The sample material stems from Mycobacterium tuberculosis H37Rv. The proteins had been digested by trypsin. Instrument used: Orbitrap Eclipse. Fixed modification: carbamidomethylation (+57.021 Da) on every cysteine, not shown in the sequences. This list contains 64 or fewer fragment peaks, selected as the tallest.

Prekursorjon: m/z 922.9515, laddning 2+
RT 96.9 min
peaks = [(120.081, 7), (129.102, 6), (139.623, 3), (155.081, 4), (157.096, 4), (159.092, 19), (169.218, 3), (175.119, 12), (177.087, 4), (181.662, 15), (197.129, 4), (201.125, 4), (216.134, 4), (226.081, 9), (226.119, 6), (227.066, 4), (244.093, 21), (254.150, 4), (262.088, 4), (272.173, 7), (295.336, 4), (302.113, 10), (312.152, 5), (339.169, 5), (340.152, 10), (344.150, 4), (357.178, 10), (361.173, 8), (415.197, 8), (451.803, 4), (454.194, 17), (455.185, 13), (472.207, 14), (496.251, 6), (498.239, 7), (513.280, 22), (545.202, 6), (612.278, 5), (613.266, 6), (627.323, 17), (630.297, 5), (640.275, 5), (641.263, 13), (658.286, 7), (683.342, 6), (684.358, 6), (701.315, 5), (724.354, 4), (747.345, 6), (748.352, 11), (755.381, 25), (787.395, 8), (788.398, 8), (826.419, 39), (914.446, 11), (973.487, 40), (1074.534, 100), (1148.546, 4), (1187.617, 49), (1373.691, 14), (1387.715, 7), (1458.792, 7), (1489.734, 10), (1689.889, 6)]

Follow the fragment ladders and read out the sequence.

A precursor at m/z 922.9515 with charge 2+ means a neutral mass of 1843.888 Da.

y ladder, read from the C-terminal end, beginning with water plus a proton (19.018):
y1 175.119: +156.101 = R
y2 272.173: +97.054 = P
y(n) 513.280: +241.107 = a stretch that the mass alone does not identify
y(n) 627.323: +114.043 = N
y(n) 755.381: +128.058 = Q
y(n) 826.419: +71.038 = A
y(n) 973.487: +147.068 = F
y(n) 1074.534: +101.047 = T
y(n) 1187.617: +113.083 = L/I
y(n) 1373.691: +186.074 = W
Interval from the last y ion to the full peptide (MH+): 471.20 = a stretch that the mass alone does not identify

The b series is read from the N-terminus and starts from a proton (1.007):
b2 244.093: +243.086 = a gap, perhaps D + Q, or E + N, or G + W
b3 357.178: +113.085 = L/I
b4 472.207: +115.029 = D
b5 658.286: +186.079 = W

Combined: {243.086}LDWLTFAQN{241.107}PR. These steps give only the mass of each gap. Read L as L or I.

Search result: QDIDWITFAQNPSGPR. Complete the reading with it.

The gap of 243.086 is QD, calculated 243.086.
The gap of 241.107 is PSG, calculated 241.106.
Total: 1843.885 Da calculated, 1843.888 Da from the precursor.

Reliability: 0.99
Peak identities:
y1 +R 175.119
y2 +P 272.173
y5 +PSG 513.280
y6 +N 627.323
y7 +Q 755.381
y8 +A 826.419
y9 +F 973.487
y10 +T 1074.534
y11 +I 1187.617
y12 +W 1373.691
b2 +QD 244.093
b3 +I 357.178
b4 +D 472.207
b5 +W 658.286
y5-NH3 496.251
b2-H2O 226.081
b2-NH3 227.066
b3-H2O 339.169
b3-NH3 340.152
b4-H2O 454.194
b5-H2O 640.275
b5-NH3 641.263
p-NH3(2+) 914.446
internal GP 155.081
internal DW 302.113
internal IDW 415.197
imm F 120.081
imm W 159.092